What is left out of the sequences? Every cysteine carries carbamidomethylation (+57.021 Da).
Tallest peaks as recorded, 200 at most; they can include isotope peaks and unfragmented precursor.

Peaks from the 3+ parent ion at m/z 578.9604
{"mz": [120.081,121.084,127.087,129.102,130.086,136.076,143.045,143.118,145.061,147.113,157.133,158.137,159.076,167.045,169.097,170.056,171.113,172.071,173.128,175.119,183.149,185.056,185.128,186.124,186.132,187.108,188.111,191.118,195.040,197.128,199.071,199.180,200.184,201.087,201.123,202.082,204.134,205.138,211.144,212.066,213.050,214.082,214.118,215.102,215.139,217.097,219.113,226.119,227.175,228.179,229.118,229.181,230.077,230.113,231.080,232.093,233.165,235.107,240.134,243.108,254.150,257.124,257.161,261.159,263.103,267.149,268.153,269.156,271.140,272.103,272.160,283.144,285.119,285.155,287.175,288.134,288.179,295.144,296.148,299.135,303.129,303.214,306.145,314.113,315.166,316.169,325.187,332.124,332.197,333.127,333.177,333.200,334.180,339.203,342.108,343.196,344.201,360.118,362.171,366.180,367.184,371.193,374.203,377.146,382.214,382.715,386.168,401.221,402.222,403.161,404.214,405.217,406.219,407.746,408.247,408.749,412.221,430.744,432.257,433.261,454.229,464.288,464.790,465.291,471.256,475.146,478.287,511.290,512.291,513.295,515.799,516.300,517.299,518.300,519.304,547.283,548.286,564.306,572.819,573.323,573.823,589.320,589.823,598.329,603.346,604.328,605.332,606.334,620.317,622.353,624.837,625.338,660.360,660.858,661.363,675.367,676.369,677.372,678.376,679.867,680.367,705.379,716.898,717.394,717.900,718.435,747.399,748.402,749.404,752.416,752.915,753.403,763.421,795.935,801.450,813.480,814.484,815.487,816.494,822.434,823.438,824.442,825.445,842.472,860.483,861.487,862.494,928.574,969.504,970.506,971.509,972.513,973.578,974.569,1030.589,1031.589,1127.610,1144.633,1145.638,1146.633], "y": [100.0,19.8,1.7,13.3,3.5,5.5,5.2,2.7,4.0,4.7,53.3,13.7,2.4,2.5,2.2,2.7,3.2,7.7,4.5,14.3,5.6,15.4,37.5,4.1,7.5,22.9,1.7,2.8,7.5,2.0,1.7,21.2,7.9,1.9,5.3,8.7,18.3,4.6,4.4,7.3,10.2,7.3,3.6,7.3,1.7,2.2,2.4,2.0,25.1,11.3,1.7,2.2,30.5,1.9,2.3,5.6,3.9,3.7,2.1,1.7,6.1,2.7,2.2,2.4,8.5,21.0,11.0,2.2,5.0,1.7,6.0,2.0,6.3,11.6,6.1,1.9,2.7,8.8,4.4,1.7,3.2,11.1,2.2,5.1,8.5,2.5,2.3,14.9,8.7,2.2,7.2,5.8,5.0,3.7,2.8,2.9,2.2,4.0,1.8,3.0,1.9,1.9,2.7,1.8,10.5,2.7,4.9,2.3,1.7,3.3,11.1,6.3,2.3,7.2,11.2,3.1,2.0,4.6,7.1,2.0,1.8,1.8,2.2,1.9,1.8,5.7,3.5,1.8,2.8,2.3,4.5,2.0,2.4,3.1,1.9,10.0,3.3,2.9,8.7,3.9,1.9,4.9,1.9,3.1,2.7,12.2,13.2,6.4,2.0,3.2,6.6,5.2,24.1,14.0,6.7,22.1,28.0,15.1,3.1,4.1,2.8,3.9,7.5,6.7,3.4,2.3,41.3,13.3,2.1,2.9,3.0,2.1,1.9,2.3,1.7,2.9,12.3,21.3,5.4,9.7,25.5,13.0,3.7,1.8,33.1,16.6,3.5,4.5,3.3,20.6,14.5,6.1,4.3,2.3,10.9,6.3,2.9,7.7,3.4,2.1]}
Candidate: DNFDVNGLLSLDEKR
P(correct): 0.99
Precursor mass error: +0.5 ppm
Intensity explained: 31%
Bond coverage: 11 of 14
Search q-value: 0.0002
Peaks accounted for: y1 = 175.119; y2 = 303.214; y3 = 432.257; y4 = 547.283; y6 = 747.399; y6^2 = 374.203; y7 = 860.483; y7^2 = 430.744; y9 = 1030.589; y9^2 = 515.799; y10 = 1144.633; y10^2 = 572.819; y11^2 = 622.353; y12^2 = 679.867; y13^2 = 753.403; b2 = 230.077; b3 = 377.146; y7-H2O = 842.472; y8-H2O^2 = 478.287; y10-NH3 = 1127.610; y10-NH3^2 = 564.306; b2-H2O = 212.066; b2-NH3 = 213.050; b3-NH3 = 360.118; b4-NH3 = 475.146; a2 = 202.082; internal-VNG = 271.140; internal-NGL = 285.155; internal-FDV = 362.171; internal-DVNG = 386.168; F immonium = 120.081; F immonium+i = 121.084; b2+i = 231.080; y3+i = 433.261; y9^2+i = 516.300; y4+i = 548.286; y10^2+i = 573.323; y10^2+2i = 573.823; y12^2+i = 680.367; y6+i = 748.402; y6+2i = 749.404; y7+i = 861.487; y7+2i = 862.494; y9+i = 1031.589; y10+i = 1145.638; y10+2i = 1146.633

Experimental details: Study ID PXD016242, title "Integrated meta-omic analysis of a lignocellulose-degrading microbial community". Sample details: organism: SEM1b microbial consortium (Ruminiclostridium thermocellum, Coprothermobacter proteolyticus, Methanothermobacter thermautotrophicus and others); material: cells from culture; medium: spruce cellulose medium; time: 23 h. Cleavage enzyme: trypsin. Instrument = Q Exactive; fragmentation = HCD.